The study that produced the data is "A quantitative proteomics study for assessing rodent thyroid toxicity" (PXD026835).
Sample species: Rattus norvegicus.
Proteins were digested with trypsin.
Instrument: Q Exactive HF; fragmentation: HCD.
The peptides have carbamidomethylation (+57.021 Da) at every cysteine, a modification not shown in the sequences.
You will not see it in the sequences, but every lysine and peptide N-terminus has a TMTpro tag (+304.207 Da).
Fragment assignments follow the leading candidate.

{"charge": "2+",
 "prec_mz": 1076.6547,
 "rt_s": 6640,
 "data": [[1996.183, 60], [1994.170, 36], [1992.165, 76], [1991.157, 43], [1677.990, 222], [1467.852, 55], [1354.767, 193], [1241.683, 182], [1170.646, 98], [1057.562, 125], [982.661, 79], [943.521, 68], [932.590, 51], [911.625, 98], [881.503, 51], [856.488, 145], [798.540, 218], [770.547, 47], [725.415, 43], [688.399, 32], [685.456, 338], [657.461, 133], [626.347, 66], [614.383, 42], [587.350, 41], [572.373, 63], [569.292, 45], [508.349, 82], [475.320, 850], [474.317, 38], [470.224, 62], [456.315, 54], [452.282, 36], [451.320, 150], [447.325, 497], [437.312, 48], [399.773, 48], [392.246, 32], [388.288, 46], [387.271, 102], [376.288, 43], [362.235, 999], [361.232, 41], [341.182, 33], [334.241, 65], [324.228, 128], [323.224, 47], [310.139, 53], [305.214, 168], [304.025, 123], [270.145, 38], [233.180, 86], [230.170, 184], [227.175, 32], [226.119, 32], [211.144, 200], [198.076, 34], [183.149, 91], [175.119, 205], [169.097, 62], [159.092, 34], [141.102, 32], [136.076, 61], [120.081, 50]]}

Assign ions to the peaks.
175.12 is y1, 387.27 is y3, 587.35 is y5, 688.40 is y6, 856.49 is y8, 943.52 is y9, 1057.56 is y10, 1170.65 is y11, 1241.68 is y12, 1354.77 is y13, 1467.85 is y14, 1677.99 is y16, 362.24 is b1, 475.32 is b2, 572.37 is b3, 685.46 is b4, 798.54 is b5, 911.63 is b6, 982.66 is b7, 334.24 is a1, 447.33 is a2, 657.46 is a4, 770.55 is a5, 141.10 is int(PA-28), 169.10 is int(PA), 183.15 is int(LP-28), 211.14 is int(LP), 227.18 is int(LI), 270.15 is int(PAT), 324.23 is int(LPL), 341.18 is int(PATA), 437.31 is int(LPLI), 470.22 is int(PATAE), 508.35 is int(PLILA), 569.29 is int(PATAEV), 305.21 is cleaved tag

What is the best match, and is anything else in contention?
{"GLPLILAINSPATAEVIR": 0.99}